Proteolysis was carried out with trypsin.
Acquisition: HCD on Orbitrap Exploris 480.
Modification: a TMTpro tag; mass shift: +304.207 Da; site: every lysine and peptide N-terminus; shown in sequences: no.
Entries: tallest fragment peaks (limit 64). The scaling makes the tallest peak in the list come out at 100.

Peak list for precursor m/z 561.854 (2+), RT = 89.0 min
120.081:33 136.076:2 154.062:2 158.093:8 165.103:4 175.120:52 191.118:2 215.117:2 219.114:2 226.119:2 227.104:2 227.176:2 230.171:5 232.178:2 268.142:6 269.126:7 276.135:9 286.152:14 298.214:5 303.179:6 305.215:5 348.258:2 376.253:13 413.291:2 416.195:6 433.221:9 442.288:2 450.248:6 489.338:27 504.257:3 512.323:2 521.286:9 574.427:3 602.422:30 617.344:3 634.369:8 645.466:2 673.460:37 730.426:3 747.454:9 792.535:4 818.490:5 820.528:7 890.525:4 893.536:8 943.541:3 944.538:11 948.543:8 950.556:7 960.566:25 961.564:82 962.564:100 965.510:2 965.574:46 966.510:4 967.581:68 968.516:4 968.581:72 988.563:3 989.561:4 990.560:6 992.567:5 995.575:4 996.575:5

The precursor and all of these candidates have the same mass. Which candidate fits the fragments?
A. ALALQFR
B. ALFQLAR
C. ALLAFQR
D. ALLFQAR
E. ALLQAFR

It's C: ALLAFQR.

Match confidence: secure
Peak assignments: Imm-F = 120.081; y1-NH3 = 158.093; y1 = 175.120; y2-NH3 = 286.152; LLA internal = 298.214; y2 = 303.179; intact tag = 305.215; a1 = 348.258; b1 = 376.253; y3-NH3 = 433.221; y3 = 450.248; b2 = 489.338; y4-NH3 = 504.257; y4 = 521.286; a3 = 574.427; b3 = 602.422; y5-NH3 = 617.344; y5 = 634.369; a4 = 645.466; b4 = 673.460; y6-NH3 = 730.426; y6 = 747.454; a5 = 792.535; b5 = 820.528